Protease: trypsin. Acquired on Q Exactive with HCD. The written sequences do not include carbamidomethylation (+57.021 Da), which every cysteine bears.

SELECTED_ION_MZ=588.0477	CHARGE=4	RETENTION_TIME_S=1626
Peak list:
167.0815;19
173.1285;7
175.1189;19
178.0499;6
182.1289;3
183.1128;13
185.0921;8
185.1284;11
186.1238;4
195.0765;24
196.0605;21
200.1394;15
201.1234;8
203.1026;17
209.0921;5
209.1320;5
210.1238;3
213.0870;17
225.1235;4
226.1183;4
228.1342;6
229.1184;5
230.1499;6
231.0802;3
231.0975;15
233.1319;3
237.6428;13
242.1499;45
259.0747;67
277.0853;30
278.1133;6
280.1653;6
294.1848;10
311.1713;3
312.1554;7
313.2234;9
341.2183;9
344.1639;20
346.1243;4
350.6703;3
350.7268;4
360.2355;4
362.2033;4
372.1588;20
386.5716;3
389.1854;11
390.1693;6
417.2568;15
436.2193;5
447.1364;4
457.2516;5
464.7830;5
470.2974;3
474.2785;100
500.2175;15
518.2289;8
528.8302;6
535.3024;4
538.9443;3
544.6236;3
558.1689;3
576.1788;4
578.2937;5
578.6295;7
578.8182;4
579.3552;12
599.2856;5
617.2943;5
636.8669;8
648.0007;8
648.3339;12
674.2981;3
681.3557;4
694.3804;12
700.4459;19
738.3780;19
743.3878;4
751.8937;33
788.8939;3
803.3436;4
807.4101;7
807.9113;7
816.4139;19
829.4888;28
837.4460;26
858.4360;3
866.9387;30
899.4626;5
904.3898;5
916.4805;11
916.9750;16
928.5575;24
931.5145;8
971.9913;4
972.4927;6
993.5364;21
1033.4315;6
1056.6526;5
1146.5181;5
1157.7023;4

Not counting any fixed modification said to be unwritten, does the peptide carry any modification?
Yes, the following: oxidation on M2.

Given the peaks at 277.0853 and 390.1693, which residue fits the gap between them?
The interval measures 113.0840 and matches leucine or isoleucine (L/I), residue mass 113.0841.

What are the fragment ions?
mz,ion
474.2785,y5
259.0747,b2-18
242.1499,int. IQ
751.8937,y14^2
866.9387,y16^2
277.0853,b2
829.4888,y8
928.5575,y9
372.1588,b3-18
816.4139,y15^2
700.4459,y7
175.1189,y1
203.1026,int. TE-28
213.0870,b2-64
916.9750,y17^2 13C
231.0975,int. TE
417.2568,y4
200.1394,int. QV-28
500.2175,b4-18
183.1128,int. VT-18
237.6428,y5^2
579.3552,y11^2
694.3804,y13^2
389.1854,int. M(ox)IQ
916.4805,y17^2
294.1848,y6^2
341.2183,int. IQV
201.1234,int. VT
636.8669,y12^2
518.2289,b4
807.9113,y15-18^2 13C
173.1285,int. VT-28
807.4101,y15-18^2
578.6295,y16^3 13C
230.1499,int. TK
228.1342,int. QV
972.4927,y18-17^2 13C
390.1693,b3
528.8302,y10^2
457.2516,y5-17
1056.6526,y10
229.1184,int. VE
578.2937,y16^3
617.2943,b5
599.2856,b5-18
464.7830,y9^2
209.1320,y4^2
360.2355,y3
447.1364,int. DDDT
971.9913,y18-17^2
350.7268,y7^2
346.1243,int. TED
743.3878,y14-17^2
186.1238,int. GK
1157.7023,y11
470.2974,int. KVEL
386.5716,y11^3

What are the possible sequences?
EM(ox)IQVTEDDDTKVELLGGGKR
ID confidence: secure, 99%

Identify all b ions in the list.
b2, b3, b4 and b5.

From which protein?
Methyl-coenzyme M reductase I subunit beta (mcrB, O27236, Methanothermobacter thermautotrophicus), residues 91 to 111.

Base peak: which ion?
That's y5 at m/z 474.2785, in other words the last 5 residues (GGGKR), charge 1+.